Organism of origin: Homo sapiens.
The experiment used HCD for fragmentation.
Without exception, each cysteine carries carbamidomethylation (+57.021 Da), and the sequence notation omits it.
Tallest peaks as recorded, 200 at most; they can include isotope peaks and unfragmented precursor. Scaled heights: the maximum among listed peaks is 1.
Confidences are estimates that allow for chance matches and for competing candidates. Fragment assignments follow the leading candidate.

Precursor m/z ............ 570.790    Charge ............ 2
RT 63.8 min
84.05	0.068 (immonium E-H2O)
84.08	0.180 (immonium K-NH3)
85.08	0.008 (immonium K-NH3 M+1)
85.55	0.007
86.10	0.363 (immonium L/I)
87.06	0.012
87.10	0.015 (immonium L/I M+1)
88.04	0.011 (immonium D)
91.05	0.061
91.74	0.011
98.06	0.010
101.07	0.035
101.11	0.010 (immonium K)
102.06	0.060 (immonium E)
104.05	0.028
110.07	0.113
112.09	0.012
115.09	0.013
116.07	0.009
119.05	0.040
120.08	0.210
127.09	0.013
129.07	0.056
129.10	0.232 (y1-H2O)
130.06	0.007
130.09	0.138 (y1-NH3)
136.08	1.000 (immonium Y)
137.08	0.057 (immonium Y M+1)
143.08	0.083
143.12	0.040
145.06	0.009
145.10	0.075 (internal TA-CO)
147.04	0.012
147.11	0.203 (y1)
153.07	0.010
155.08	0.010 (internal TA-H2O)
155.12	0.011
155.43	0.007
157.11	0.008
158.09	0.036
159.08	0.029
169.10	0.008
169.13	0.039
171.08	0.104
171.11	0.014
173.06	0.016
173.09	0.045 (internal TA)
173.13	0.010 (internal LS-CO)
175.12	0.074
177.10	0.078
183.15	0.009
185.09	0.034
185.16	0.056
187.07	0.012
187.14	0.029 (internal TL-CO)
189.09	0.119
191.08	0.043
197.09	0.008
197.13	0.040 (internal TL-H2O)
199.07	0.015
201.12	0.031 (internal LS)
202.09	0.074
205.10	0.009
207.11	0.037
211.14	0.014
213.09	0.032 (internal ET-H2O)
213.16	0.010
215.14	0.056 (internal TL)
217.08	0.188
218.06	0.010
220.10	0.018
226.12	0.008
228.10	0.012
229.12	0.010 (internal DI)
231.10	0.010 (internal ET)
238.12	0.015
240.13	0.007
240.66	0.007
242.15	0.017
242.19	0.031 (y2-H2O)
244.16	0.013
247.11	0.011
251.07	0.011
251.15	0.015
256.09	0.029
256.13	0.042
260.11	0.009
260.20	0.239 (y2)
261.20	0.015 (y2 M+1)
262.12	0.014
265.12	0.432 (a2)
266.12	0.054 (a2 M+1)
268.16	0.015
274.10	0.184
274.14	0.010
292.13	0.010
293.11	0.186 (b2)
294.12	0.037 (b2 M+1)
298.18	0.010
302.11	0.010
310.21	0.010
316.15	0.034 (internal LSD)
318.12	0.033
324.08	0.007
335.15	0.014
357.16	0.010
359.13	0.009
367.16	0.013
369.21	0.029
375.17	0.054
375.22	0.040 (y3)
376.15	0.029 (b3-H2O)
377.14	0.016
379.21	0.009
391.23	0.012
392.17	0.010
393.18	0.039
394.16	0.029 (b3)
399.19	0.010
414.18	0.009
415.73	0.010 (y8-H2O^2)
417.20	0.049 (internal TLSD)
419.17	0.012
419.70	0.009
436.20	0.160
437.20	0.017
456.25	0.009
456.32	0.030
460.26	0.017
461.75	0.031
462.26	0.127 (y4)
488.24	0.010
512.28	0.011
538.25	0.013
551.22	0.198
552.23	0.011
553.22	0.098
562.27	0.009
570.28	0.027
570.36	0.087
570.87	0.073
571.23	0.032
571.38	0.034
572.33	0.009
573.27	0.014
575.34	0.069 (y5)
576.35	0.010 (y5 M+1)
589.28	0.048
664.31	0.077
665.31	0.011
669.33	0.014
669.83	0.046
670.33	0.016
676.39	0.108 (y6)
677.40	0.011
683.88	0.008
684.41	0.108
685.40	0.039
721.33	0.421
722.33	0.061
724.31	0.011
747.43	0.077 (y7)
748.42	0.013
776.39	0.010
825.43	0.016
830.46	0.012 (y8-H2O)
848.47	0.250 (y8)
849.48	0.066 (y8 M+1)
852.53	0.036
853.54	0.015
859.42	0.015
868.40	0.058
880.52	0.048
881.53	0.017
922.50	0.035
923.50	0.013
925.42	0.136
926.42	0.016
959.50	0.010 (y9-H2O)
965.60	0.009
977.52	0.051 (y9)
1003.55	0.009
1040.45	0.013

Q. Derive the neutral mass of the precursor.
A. 1139.565 Da, from (m/z − 1.00728) × 2.

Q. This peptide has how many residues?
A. The peptide has 10 residues.

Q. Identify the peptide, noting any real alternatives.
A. YETATLSDIK [0.90]